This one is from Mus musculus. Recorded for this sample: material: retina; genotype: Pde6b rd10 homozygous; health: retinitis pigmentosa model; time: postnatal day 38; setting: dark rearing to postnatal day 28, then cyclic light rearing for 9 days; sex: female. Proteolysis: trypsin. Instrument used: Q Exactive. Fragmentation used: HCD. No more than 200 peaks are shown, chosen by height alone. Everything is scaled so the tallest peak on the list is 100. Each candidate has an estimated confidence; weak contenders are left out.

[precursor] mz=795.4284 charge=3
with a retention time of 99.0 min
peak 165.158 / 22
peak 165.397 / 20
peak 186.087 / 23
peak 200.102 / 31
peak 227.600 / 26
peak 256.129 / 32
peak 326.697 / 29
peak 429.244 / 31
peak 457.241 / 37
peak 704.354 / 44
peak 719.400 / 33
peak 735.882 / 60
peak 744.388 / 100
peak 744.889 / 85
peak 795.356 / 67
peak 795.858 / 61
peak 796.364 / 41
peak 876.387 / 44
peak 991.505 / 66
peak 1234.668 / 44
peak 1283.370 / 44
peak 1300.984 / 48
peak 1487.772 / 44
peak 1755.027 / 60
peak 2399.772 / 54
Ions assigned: 704.354 = y(6)+, 991.505 = y(9)+ +TSV, 1487.772 = y(14)+, 744.388 = y(14)++, 200.102 = b(2)+ +AQ, 457.241 = b(5)+ +ASV, 429.244 = y(4)-H2O+, 735.882 = y(14)-NH3++, 256.129 = internal PGT, 744.889 = y(14)++ isotope
Ranked matches:
#1 AQASVVVLEPGTIQTSVQEVNSK (weak)